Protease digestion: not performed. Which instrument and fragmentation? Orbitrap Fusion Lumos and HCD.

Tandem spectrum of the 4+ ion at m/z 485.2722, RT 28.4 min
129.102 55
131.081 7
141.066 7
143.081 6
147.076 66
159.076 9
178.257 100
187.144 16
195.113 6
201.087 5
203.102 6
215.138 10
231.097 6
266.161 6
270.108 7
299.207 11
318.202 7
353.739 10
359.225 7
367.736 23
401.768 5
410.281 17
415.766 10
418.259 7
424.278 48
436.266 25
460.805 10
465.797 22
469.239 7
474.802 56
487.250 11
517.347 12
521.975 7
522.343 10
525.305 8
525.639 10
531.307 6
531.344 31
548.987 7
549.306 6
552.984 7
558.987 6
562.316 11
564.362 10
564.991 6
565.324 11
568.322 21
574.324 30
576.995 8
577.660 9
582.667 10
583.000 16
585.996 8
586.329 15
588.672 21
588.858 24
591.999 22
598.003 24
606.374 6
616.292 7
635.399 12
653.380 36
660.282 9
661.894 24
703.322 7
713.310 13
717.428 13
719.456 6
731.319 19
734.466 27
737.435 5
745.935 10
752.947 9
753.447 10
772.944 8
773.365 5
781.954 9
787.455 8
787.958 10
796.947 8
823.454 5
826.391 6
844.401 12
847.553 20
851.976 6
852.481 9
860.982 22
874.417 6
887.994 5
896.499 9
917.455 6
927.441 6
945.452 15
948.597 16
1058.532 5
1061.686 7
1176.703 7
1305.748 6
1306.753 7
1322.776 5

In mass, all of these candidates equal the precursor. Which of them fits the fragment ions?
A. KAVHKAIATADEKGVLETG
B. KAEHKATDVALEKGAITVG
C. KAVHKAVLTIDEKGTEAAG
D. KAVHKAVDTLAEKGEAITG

KAVHKAVLTIDEKGTEAAG, labeled C. The matched b and y ions number 5 for A, 1 for B, 25 for C and 7 for D.

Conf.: near certain, 99%
Fragment ions: 147.076 -> y2+; 299.207 -> b3+; 436.266 -> b4+; 564.362 -> b5+; 635.399 -> b6+; 318.202 -> b6++; 734.466 -> b7+; 367.736 -> b7++; 847.553 -> b8+; 424.278 -> b8++; 948.597 -> b9+; 474.802 -> b9++; 1061.686 -> b10+; 531.344 -> b10++; 1176.703 -> b11+; 588.858 -> b11++; 1305.748 -> b12+; 653.380 -> b12++; 717.428 -> b13++; 745.935 -> b14++; 531.307 -> b15+++; 860.982 -> b16++; 574.324 -> b16+++; 896.499 -> b17++; 598.003 -> b17+++; 616.292 -> y7-NH3+; 418.259 -> b4-H2O+; 359.225 -> b7-NH3++; 415.766 -> b8-NH3++; 465.797 -> b9-H2O++; 522.343 -> b10-H2O++; 787.455 -> b15-H2O++; 851.976 -> b16-H2O++; 887.994 -> b17-NH3++; 131.081 -> internal GT-CO; 141.066 -> internal GT-H2O; 143.081 -> internal AA; 159.076 -> internal GT; 187.144 -> internal LT-CO; 201.087 -> internal EA; 203.102 -> internal TE-CO; 215.138 -> internal LT; 231.097 -> internal TE; 266.161 -> internal HK; 787.958 -> b15-H2O++ iso1; 852.481 -> b16-H2O++ iso1; 1306.753 -> b12+ iso1